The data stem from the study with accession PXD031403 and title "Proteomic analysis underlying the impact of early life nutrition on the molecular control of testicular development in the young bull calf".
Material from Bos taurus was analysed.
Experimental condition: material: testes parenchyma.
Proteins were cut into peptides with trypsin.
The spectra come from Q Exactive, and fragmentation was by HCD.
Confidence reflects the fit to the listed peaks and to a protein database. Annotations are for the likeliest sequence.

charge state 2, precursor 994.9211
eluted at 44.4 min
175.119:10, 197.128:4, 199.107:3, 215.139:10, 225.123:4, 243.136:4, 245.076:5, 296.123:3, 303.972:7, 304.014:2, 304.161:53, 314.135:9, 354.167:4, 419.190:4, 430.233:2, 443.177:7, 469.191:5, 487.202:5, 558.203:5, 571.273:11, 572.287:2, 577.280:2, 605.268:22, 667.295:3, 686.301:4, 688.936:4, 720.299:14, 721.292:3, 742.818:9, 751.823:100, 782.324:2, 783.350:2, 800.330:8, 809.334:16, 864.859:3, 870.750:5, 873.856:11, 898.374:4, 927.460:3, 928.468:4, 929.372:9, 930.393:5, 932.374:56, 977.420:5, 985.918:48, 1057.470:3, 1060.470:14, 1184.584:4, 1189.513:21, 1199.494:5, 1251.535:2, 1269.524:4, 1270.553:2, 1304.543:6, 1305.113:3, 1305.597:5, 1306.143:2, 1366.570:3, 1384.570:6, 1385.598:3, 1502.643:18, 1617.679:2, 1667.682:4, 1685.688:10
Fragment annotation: 175.119 = y1 +R | 304.161 = y2 +E | 419.190 = y3 +D | 605.268 = y4 +W | 720.299 = y5 +D | 932.374 = y7 +PD | 1060.470 = y8 +K | 1189.513 = y9 +E | 1304.543 = y10 +D | 1502.643 = y12 +PT | 751.823 = y12^2+ | 1617.679 = y13 +D | 809.334 = y13^2+ | 873.856 = y14^2+ +E | 930.393 = y15^2+ +I | 243.136 = b2 +EI | 487.202 = b4 +ED | 800.330 = b7 +PTD | 929.372 = b8 +E | 1057.470 = b9 +K | 1384.570 = b12 +PDD | 1685.688 = b14 +WD | 742.818 = y12-H2O^2+ | 864.859 = y14-H2O^2+ | 225.123 = b2-H2O | 354.167 = b3-H2O | 469.191 = b4-H2O | 667.295 = b6-H2O | 782.324 = b7-H2O | 1251.535 = b11-H2O | 1366.570 = b12-H2O | 1667.682 = b14-H2O | 215.139 = a2 | 985.918 = precursor-H2O^2+ | 199.107 = internal PT | 245.076 = internal ED | 296.123 = internal DPT-H2O | 314.135 = internal DPT | 443.177 = internal EDPT | 571.273 = internal PTDEK
Assignment: EIEDPTDEKPDDWDER
Confidence: high, 99%
Mods: none; Molecular formula: C83H121N21O36; Cleavages seen: 13 of 15; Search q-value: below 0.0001; Stretches of unproven order: P5-T6, P10-D11